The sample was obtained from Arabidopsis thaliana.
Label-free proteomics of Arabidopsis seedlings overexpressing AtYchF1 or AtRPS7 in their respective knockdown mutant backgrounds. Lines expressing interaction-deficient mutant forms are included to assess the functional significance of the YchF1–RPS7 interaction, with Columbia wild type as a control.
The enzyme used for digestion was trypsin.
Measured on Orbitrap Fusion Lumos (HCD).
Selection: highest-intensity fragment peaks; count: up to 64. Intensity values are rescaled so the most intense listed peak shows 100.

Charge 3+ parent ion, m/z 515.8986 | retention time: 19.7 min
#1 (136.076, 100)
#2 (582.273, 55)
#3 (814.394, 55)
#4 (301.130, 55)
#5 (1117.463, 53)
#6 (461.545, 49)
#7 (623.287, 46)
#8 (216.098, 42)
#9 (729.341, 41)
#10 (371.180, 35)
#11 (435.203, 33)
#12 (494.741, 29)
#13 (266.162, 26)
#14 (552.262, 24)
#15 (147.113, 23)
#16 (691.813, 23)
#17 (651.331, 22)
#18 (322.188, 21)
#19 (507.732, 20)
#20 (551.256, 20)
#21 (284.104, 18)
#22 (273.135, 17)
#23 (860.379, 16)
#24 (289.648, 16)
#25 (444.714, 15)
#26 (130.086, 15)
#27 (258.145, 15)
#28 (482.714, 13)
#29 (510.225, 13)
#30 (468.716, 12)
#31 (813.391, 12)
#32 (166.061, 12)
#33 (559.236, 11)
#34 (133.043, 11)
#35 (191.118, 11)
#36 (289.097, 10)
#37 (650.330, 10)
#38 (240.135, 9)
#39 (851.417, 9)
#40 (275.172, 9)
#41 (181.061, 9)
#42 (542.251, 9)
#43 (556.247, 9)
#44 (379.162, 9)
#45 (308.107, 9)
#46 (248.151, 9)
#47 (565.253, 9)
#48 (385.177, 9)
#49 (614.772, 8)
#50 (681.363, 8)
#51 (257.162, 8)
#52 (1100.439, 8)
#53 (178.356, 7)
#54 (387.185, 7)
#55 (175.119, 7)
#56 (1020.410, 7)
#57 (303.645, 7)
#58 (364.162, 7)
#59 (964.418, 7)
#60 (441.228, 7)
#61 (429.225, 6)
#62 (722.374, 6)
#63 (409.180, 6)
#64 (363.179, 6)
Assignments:
mz,ion
147.113,y(1) +K
275.172,y(2) +Q
435.203,y(3) +C[Carbamidomethyl]
582.273,y(4) +F
729.341,y(5) +F
860.379,y(6) +M
1020.410,y(7) +C[Carbamidomethyl]
1117.463,y(8) +P
559.236,y(8)²⁺
623.287,y(9)²⁺ +K
691.813,y(10)²⁺ +H
461.545,y(10)³⁺
301.130,b(2) +YH
429.225,b(3) +K
409.180,b(6)²⁺ +PC[Carbamidomethyl]M
964.418,b(7) +F
482.714,b(7)²⁺
556.247,b(8)²⁺ +F
130.086,y(1)-NH3
257.162,y(2)-H2O
258.145,y(2)-NH3
1100.439,y(8)-NH3
614.772,y(9)-NH3²⁺
273.135,a(2)
510.225,parent-NH3³⁺
266.162,int. HK
289.097,int. C[Carbamidomethyl]Q
308.107,int. FC[Carbamidomethyl]
133.043,immonium C(cam)
136.076,immonium Y
Plausible peptides: {"YHKPC[Carbamidomethyl]MFFC[Carbamidomethyl]QK": "99%"}
Molecular formula: C70H100N18O16S3
Monoisotopic mass: 1544.6727 Da
Mass error: +0.8 ppm
Explained intensity: 58%
Bond coverage: 10 of 10
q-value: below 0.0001
Residues whose order the peaks leave open: none
Further peaks fit a co-eluting peptide: SQYVGGDFR (2+), giving y(1) 175.119, b(2) 216.098, y(2) 322.188, b(3) 379.162, y(5) 551.256, y(6) 650.330, y(7) 813.391